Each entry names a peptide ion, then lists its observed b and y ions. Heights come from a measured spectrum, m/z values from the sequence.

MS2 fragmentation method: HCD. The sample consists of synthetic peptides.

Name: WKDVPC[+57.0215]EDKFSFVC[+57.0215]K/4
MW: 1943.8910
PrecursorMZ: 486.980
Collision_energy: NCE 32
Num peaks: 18
147.113 37 y1
307.143 100 y2
313.668 5 b5++
315.182 3 b2
406.212 45 y3
430.208 26 b3
458.241 4 y7++
472.881 38 y11+++
515.755 6 y8++
529.277 32 b4
553.280 27 y4
580.276 14 y9++
586.945 3 y14+++
640.312 44 y5
660.292 54 y10++
708.818 32 y11++
787.381 33 y6
1030.503 5 y8

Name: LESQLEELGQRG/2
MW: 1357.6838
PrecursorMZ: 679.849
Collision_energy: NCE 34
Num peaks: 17
232.140 9 y2
243.134 81 b2
330.166 11 b3
360.199 8 y3
417.220 65 y4
451.241 1 y8++
458.225 15 b4
530.305 50 y5
571.309 4 b5
659.347 59 y6
700.351 2 b6
788.390 100 y7
829.394 1 b7
901.474 81 y8
1029.532 16 y9
1116.564 75 y10
1245.607 10 y11

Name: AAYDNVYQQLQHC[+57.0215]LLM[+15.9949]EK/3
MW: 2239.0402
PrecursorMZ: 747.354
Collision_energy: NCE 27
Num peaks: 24
143.081 13 b2
147.113 6 y1
276.155 2 y2
306.145 3 b3
421.172 2 b4
423.191 6 y3
473.728 2 y7++
535.215 2 b5
536.275 3 y4
594.299 2 y9++
634.283 8 b6
658.328 3 y10++
722.358 15 y11++
803.889 100 y12++
809.390 6 y6
853.424 23 y13++
910.445 35 y14++
946.448 6 y7
967.959 55 y15++
1049.490 44 y16++
1074.507 3 y8
1085.009 6 y17++
1187.591 2 y9
1315.650 3 y10

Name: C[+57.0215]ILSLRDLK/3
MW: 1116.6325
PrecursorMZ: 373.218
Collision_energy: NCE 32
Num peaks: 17
147.113 65 y1
260.197 85 y2
266.166 1 y4++
274.122 12 b2
322.708 4 y5++
366.224 23 y6++
375.224 4 y3
387.206 2 b3
422.766 30 y7++
429.729 1 b7++
479.308 3 y8++
486.271 2 b8++
531.325 8 y4
644.409 24 y5
731.441 100 y6
844.525 18 y7
858.450 2 b7

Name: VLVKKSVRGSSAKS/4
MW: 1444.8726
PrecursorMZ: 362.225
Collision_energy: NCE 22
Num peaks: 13
106.050 6 y1
213.160 8 b2
346.688 2 y7++
378.891 8 y11+++
396.222 2 y8++
411.914 73 y12+++
439.738 6 y9++
447.617 2 b13+++
449.609 100 y13+++
503.786 14 y10++
567.833 10 y11++
606.875 2 b12++
617.367 2 y12++

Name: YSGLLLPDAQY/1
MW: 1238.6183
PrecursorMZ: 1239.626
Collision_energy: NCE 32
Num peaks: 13
182.081 2 y1
251.103 6 b2
308.124 17 b3
310.140 17 y2
381.177 9 y3
421.208 30 b4
496.204 2 y4
534.292 28 b5
593.257 100 y5
647.376 6 b6
706.341 19 y6
859.456 1 b8
930.493 1 b9

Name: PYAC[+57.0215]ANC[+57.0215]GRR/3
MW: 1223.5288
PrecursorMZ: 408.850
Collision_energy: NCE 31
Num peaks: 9
175.119 100 y1
261.123 50 b2
274.640 71 y4++
332.160 36 b3
482.714 61 y8++
492.191 74 b4
548.272 9 y4
563.228 17 b5
564.245 78 y9++

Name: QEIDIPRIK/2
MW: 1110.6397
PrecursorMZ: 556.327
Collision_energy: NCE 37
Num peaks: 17
147.113 11 y1
257.179 2 y4++
258.108 18 b2
260.197 7 y2
313.721 3 y5++
371.235 3 y6++
416.298 5 y3
426.732 5 b7++
427.777 2 y7++
483.274 10 b8++
486.219 2 b4
492.298 1 y8++
513.351 100 y4
626.435 73 y5
741.462 53 y6
854.546 37 y7
983.588 7 y8

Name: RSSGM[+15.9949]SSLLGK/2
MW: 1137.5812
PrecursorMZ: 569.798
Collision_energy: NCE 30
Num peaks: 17
147.113 30 y1
204.134 100 y2
268.118 1 b5++
311.634 2 b6++
317.218 39 y3
355.150 7 b7++
411.692 2 b8++
430.302 5 y4
517.334 2 y5
535.229 4 b5
604.366 2 y6
622.261 2 b6
709.293 21 b7
822.377 67 b8
935.461 65 b9
982.487 2 y10
992.483 28 b10

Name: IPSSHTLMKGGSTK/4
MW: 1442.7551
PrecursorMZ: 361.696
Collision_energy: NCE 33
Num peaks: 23
147.113 59 y1
211.144 3 b2
225.121 5 y5++
248.160 15 y2
312.161 16 b6++
335.193 10 y3
353.859 4 y10+++
354.689 8 y7++
392.214 19 y4
411.231 9 y8++
434.223 5 b8++
444.231 10 y13+++
449.235 100 y5
461.755 5 y9++
522.267 5 b5
530.284 18 y10++
573.800 10 y11++
577.330 52 y6
617.316 20 y12++
623.315 11 b6
708.371 44 y7
821.455 23 y8
922.503 32 y9

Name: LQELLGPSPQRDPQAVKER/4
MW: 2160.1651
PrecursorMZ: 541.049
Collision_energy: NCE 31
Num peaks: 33
175.119 12 y1
242.150 47 b2
266.166 3 y4++
301.685 3 y5++
304.162 2 y2
365.714 1 y6++
371.193 25 b3
414.240 61 y7++
432.257 9 y3
441.909 15 y11+++
470.920 2 y12+++
484.277 8 b4
503.271 30 y13+++
522.278 66 y14+++
531.325 9 y4
549.804 3 y9++
559.973 29 y15+++
597.361 1 b5
597.667 8 y16+++
602.362 16 y5
613.834 3 y10++
640.681 9 y17+++
662.360 64 y11++
667.857 1 b12++
683.368 2 y18+++
705.876 21 y12++
730.421 3 y6
754.402 58 y13++
782.913 100 y14++
827.473 15 y7
839.455 35 y15++
895.997 3 y16++
942.500 1 y8

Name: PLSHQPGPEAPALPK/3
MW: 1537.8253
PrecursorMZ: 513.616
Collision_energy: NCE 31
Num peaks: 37
147.113 10 y1
211.144 9 b2
218.121 2 b4++
244.166 100 y2
263.173 11 y5++
282.150 38 b5++
298.176 3 b3
298.692 1 y6++
330.677 5 b6++
357.250 7 y3
359.188 30 b7++
407.714 2 b8++
411.740 35 y8++
428.287 3 y4
435.235 23 b4
440.250 3 y9++
472.235 17 b9++
488.777 35 y10++
507.754 24 b10++
525.340 45 y5
552.806 1 y11++
556.280 11 b11++
563.294 48 b5
591.799 12 b12++
596.377 27 y6
621.336 6 y12++
660.346 1 b6
664.852 6 y13++
717.368 21 b7
721.394 6 y14++
725.419 14 y7
822.472 37 y8
879.493 22 y9
943.463 5 b9
976.546 42 y10
1014.500 12 b10
1182.590 5 b12

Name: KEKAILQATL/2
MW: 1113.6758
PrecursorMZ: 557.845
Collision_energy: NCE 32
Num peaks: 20
132.102 28 y1
233.150 100 y2
258.145 9 b2
304.187 8 y3
342.226 5 b6++
386.240 13 b3
406.255 9 b7++
429.276 1 y8++
432.245 6 y4
441.774 11 b8++
457.277 14 b4
492.298 13 b9++
545.329 4 y5
570.361 35 b5
683.445 33 b6
811.504 37 b7
857.545 4 y8
882.541 45 b8
983.588 9 b9
986.588 4 y9

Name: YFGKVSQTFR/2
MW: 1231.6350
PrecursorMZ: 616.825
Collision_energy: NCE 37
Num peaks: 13
175.119 43 y1
311.139 10 b2
423.235 7 y3
433.248 10 y7++
461.759 12 y8++
535.293 12 y9++
551.294 14 y4
595.324 8 b5
638.326 92 y5
737.394 100 y6
865.489 11 y7
922.510 99 y8
1069.579 8 y9